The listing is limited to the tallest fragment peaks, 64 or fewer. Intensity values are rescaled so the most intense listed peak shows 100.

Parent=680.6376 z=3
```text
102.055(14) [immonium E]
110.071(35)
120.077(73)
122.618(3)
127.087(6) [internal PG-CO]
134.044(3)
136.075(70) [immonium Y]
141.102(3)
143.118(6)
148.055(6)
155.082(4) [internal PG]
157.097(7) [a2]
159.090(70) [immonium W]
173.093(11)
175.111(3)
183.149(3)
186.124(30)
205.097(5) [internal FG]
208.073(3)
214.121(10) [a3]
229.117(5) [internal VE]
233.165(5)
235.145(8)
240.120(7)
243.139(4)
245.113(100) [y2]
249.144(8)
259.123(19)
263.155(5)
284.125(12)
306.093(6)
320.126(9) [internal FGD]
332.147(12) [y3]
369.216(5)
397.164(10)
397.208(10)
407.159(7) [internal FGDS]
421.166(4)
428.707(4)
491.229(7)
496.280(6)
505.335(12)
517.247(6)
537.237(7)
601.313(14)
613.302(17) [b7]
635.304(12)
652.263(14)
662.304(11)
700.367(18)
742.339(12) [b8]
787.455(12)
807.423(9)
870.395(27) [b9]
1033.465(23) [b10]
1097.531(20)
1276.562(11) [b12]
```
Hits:
- SPGSQGVEQYWGIFGDSPE - 90%
Mods: none
Elemental formula: C91H126N22O32
Theoretical neutral mass: 2038.8908 Da
Error: +0.1 ppm
Matched intensity: 48%
Bonds covered: 7 of 18
Measured neutral mass: 2038.891 Da

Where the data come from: The enzyme used for digestion was trypsin.